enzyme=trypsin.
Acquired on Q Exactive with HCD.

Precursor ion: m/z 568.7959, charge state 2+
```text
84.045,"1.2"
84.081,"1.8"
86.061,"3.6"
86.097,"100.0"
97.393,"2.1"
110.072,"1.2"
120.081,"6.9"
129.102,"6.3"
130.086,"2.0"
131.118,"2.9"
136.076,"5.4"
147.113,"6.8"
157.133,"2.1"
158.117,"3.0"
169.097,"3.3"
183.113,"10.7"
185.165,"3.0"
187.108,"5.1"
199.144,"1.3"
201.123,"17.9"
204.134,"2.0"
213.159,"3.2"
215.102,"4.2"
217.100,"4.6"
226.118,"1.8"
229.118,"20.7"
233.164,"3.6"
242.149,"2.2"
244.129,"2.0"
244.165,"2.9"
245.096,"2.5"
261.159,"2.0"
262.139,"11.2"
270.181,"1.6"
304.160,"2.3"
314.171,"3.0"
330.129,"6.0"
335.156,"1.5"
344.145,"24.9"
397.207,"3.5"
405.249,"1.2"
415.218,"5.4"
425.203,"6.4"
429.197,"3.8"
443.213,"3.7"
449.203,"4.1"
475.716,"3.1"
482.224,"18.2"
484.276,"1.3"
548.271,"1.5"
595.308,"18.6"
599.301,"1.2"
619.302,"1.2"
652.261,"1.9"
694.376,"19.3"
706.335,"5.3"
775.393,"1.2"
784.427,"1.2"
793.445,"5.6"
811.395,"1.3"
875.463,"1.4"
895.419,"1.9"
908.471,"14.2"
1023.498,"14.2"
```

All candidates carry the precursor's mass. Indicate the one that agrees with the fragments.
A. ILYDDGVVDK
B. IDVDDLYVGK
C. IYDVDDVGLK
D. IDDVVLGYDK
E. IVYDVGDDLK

Answer: D (IDDVVLGYDK).

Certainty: 99%
Assigned peaks: {"y1+": 147.113, "y2+": 262.139, "y3+": 425.203, "y4+": 482.224, "y5+": 595.308, "y6+": 694.376, "y7+": 793.445, "y8+": 908.471, "y9+": 1023.498, "b2+": 229.118, "b3+": 344.145, "b4+": 443.213, "y1-H2O+": 129.102, "y1-NH3+": 130.086, "y2-H2O+": 244.129, "a2+": 201.123, "a4+": 415.218, "int. VL-CO": 185.165, "int. DV-CO": 187.108, "int. VV": 199.144, "int. VL": 213.159, "int. DV": 215.102, "int. VLG": 270.181, "int. DVV": 314.171, "int. DDV": 330.129, "int. DDVV": 429.197, "int. LGYD": 449.203, "imm K-NH3": 84.081, "imm L/I": 86.097, "imm Y": 136.076}